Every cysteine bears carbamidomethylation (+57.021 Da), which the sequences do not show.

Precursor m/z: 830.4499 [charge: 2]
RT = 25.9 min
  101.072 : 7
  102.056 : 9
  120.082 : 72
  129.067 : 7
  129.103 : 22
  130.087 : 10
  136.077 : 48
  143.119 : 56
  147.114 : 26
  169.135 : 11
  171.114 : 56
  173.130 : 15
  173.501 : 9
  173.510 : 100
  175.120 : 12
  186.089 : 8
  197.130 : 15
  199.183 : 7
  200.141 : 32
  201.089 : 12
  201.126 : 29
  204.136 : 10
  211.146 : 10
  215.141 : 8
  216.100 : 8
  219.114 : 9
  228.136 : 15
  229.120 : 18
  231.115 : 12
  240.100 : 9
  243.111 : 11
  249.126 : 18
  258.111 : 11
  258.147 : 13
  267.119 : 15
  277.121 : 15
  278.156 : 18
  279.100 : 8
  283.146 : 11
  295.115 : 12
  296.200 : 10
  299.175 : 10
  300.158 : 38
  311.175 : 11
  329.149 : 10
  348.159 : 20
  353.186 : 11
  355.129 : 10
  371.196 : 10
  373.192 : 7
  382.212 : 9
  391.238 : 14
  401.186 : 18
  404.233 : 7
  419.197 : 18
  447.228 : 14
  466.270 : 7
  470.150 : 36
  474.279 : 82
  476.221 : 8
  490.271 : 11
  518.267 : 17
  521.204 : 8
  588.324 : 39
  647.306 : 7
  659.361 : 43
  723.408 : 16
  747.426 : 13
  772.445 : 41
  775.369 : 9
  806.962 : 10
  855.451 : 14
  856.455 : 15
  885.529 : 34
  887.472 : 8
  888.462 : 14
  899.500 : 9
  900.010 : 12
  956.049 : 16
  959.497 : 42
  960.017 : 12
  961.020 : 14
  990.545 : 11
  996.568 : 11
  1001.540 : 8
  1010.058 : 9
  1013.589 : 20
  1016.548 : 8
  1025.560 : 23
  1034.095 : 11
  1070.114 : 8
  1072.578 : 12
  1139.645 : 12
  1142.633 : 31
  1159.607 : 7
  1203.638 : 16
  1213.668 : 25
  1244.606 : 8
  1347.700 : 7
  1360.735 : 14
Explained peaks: 147.114 is y1, 278.156 is y2, 474.279 is y4, 588.324 is y5, 659.361 is y6, 772.445 is y7, 885.529 is y8, 1013.589 is y9, 1142.633 is y10, 1213.668 is y11, 1360.735 is y12, 171.114 is b2, 300.158 is b3, 447.228 is b4, 518.267 is b5, 647.306 is b6, 775.369 is b7, 888.462 is b8, 1001.540 is b9, 1072.578 is b10, 129.103 is y1-H2O, 130.087 is y1-NH3, 996.568 is y9-NH3, 143.119 is a2, 490.271 is a5, 299.175 is internal LAN, 311.175 is internal NPV, 329.149 is internal AEQ, 348.159 is internal EFA, 353.186 is internal EQL-H2O, 371.196 is internal EQL, 382.212 is internal ANPV, 476.221 is internal FAEQ, 101.072 is immonium Q, 102.056 is immonium E, 120.082 is immonium F
Best match: AVEFAEQLLANPVMK, probability 0.99
Modifications: none
Formula: C75H122N18O22S
Precursor error: +9.1 ppm
Explained intensity: 47%
Backbone bonds with an ion: 12 of 14
Source protein: Aminomethyltransferase, mitochondrial (GCV1, P48015)
Species: Saccharomyces cerevisiae
Residues whose order the peaks leave open: A1-V2, P12-V13

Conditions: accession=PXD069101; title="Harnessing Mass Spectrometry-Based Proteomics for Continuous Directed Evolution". The analysed material came from Saccharomyces cerevisiae. Experimental condition: method: nano C18 LC, Orbitrap Fusion DDA, label-free. The peptides come from proteins digested with trypsin. Fragmentation type: HCD.